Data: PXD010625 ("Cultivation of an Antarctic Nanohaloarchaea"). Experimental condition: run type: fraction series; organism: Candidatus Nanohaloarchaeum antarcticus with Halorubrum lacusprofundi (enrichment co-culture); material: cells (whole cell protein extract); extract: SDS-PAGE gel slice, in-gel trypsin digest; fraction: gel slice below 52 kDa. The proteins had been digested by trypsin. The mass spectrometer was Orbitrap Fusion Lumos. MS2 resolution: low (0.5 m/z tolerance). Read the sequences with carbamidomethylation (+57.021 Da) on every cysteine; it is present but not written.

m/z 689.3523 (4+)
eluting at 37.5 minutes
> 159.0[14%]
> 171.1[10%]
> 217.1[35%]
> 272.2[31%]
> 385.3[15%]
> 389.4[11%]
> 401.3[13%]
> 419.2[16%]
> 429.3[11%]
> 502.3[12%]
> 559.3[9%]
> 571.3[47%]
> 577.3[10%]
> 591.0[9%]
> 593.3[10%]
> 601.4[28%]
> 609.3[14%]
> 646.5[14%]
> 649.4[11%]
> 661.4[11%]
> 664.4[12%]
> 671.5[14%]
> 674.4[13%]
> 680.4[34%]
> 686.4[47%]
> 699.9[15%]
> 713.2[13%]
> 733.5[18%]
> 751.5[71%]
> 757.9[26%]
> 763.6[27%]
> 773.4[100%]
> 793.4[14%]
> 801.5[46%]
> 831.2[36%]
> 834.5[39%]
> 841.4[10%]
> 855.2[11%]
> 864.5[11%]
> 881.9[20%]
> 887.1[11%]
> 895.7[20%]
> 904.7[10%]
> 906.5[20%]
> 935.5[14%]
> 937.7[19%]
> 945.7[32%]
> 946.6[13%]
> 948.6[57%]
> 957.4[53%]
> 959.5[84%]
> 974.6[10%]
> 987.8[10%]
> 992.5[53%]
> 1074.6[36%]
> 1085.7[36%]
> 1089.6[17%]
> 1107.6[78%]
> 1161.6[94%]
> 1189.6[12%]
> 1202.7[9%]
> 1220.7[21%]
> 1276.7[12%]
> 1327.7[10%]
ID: TVHSLAAALTEFDANQHFISPESLR (confidence 99%)
Elemental formula: C122H188N34O39 | Explained intensity: 30% | Bond coverage: 13 of 24 | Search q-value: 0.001 | Measured neutral mass: 2753.380 Da
Peaks accounted for: {"b8": 751.5, "y8": 948.6, "y7": 801.5, "y14^2": 831.2, "y9": 1085.7, "b7": 680.4, "y16^2": 945.7, "y5": 601.4, "y13^2": 757.9, "y15^2": 895.7, "b8-H2O": 733.5, "y12^2": 699.9, "y6-NH3": 671.5, "b6": 609.3, "y7^2": 401.3, "y11^2": 664.4, "b9": 864.5, "y11": 1327.7}